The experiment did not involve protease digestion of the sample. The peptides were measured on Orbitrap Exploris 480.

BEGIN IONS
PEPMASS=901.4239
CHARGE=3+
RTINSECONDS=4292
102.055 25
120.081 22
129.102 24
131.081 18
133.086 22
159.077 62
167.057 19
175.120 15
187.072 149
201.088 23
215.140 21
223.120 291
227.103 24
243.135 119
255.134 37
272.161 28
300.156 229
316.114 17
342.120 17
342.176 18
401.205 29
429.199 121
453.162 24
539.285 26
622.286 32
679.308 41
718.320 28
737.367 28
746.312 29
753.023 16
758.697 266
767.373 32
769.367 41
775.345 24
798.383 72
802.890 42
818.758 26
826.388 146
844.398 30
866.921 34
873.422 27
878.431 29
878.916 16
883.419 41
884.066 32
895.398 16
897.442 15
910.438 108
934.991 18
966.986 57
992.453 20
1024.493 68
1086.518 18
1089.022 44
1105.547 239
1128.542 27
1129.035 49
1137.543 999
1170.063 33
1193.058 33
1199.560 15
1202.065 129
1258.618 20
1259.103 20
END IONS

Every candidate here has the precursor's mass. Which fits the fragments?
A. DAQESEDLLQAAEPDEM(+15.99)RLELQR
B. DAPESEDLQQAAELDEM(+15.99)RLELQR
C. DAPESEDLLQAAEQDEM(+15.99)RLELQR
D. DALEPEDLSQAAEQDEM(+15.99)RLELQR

D, peptide DALEPEDLSQAAEQDEM(+15.99)RLELQR.

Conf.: very high
Labelled peaks:
1137.54,y19++
1105.55,y19-CH4SO++
300.16,b3+
187.07,b2+
1202.07,y20++
429.20,b4+
243.14,internal-LE
910.44,y15++
1024.49,y17++
159.08,a2+
966.99,y16++
1129.04,y19-NH3++
1089.02,y18++
802.89,y13++
883.42,b8+
866.92,y14++
1170.06,y20-CH4SO++
1193.06,y20-H2O++
767.37,y12++
401.21,a4+
272.16,a3+
1128.54,y19-H2O++
102.06,imm E
227.10,internal-EP
201.09,internal-AE
215.14,internal-LE-CO
1258.62,y21++
175.12,y1+